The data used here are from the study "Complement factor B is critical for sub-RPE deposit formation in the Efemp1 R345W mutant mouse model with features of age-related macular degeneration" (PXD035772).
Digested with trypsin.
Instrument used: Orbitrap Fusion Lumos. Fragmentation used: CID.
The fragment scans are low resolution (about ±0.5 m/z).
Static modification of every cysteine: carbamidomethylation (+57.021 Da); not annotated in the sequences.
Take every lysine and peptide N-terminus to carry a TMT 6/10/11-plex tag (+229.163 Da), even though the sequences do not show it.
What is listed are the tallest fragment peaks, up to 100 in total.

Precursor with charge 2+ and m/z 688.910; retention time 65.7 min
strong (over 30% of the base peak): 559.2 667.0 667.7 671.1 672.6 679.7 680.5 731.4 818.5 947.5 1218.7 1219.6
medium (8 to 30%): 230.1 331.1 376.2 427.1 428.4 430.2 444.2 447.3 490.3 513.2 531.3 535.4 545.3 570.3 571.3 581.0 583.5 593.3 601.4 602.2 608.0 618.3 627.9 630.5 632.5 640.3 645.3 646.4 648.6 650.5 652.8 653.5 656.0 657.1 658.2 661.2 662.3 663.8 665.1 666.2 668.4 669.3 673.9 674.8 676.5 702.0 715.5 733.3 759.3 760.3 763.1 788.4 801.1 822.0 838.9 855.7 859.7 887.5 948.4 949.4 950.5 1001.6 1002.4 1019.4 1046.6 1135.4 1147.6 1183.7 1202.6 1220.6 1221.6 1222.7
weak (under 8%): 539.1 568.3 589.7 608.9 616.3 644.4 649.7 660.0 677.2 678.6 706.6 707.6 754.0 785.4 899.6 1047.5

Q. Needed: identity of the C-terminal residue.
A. K, that is, lysine.

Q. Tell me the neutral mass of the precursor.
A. Neutral mass: 1375.805 Da; formula: (m/z − 1.00728) × 2.

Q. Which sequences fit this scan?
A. {"TVESLQNK": "99%"}

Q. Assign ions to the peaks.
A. 331.1 [b1+]; 376.2 [y1+]; 430.2 [b2+]; 490.3 [y2+]; 531.3 [a3+]; 559.2 [b3+]; 618.3 [y3+]; 679.7 [precursor-H2O++]; 731.4 [y4+]; 759.3 [b5+]; 818.5 [y5+]; 887.5 [b6+]; 947.5 [y6+]; 948.4 [y6+ isotope]; 1046.6 [y7+]; 1047.5 [y7+ isotope]

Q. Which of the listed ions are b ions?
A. b1, b2, b3, b5 and b6.